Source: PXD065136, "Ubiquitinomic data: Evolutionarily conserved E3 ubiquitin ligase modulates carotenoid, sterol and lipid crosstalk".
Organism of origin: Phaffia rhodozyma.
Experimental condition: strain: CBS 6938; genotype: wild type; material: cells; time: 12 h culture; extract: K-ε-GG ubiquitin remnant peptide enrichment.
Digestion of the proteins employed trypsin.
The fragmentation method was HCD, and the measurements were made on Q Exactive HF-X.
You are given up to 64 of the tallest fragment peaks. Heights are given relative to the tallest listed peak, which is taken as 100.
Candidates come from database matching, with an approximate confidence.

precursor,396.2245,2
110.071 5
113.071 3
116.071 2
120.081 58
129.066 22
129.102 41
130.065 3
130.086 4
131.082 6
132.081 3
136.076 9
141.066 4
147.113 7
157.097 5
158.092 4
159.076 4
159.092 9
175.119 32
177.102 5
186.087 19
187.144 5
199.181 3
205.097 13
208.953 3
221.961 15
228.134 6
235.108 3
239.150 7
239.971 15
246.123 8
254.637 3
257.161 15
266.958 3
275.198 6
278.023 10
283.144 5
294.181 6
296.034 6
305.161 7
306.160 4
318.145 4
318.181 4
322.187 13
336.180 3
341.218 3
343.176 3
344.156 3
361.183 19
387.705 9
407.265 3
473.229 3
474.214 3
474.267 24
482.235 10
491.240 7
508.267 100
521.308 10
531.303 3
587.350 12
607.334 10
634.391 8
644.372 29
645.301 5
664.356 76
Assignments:
  175.119 y1 +R
  361.183 y3 +GE
  474.267 y4 +L
  587.350 y5 +L
  294.181 y5²⁺
  644.372 y6 +G
  205.097 b2 +FG
  318.181 b3 +L
  158.092 y1-NH3
  343.176 y3-H2O
  344.156 y3-NH3
  177.102 a2
  341.218 internal GLLG
  120.081 imm F
Proposed peptide: FGLLGER - 98%
Molecular formula: C36H58N10O10
Theoretical neutral mass: 790.4337 Da
Matched intensity: 29%
Bonds covered: 5 of 6
Measured neutral mass: 790.434 Da
Stretches of unproven order: G5-E6
Likely also present: GAGVWFR/2 at m/z 396.71, with b2 129.066, b3 186.087, y2 322.187, y3 508.267, y4 607.334, y5 664.356